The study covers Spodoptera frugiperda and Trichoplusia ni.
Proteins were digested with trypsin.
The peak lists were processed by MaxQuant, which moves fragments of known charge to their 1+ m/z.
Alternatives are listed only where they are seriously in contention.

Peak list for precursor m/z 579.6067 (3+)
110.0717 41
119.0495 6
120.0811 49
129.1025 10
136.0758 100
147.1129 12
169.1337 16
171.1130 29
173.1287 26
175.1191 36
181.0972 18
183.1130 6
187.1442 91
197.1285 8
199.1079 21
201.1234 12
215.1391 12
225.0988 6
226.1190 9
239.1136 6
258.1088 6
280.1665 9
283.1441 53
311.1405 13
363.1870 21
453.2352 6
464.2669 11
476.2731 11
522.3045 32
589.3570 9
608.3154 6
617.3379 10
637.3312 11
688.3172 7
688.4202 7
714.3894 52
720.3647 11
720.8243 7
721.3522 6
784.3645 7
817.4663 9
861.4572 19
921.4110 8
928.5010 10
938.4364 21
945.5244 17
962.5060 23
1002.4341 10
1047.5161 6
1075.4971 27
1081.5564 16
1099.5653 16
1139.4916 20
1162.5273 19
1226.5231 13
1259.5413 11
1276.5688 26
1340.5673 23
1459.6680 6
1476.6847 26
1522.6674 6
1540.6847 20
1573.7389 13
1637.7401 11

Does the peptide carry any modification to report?
Yes, namely dioxidation on W8 and oxidation on M9.

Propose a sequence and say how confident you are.
VPTVNSHW(diox)M(ox)DSFIR, 0.90

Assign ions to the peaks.
120.0811 [Imm-F], 110.0717 [Imm-H], 175.1191 [y1], 522.3045 [y4], 1075.4971 [y8-CH4SO], 1276.5688 [y10-CH4SO], 1476.6847 [y12-CH4SO], 1340.5673 [y10], 938.4364 [y7-CH4SO], 1139.4916 [y8], 1540.6847 [y12], 1162.5273 [y9-CH4SO], 169.1337 [a2], 1226.5231 [y9], 1573.7389 [y13-CH4SO], 637.3312 [y5], 720.3647 [y6-CH4SO], 1637.7401 [y13], 1002.4341 [y7], 280.1665 [b3-H2O], 197.1285 [b2], 784.3645 [y6], 1522.6674 [y12-H2O]

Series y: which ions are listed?
y1, y4, y5, y6, y7, y8, y9, y10, y12 and y13.